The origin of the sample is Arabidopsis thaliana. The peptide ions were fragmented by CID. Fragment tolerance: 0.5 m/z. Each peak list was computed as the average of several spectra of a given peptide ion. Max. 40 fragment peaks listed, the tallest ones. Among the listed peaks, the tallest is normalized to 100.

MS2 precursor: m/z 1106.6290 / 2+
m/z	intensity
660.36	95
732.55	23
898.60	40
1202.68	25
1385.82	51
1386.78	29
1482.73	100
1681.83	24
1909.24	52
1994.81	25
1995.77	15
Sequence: (itraq8)-ILEAPMEIIAGGDFK(itraq8) (0.90)
Molecular formula: C87[13C]14H166N22[15N]2O28S
Theoretical neutral mass: 2211.2435 Da
Matched intensity: 55%
Bond coverage: 4 of 14
Species: Arabidopsis thaliana
Ion assignments:
898.60 y6
1681.83 y13
660.36 b3
1385.82 b10
732.55 y11-18^2
1386.78 b10+i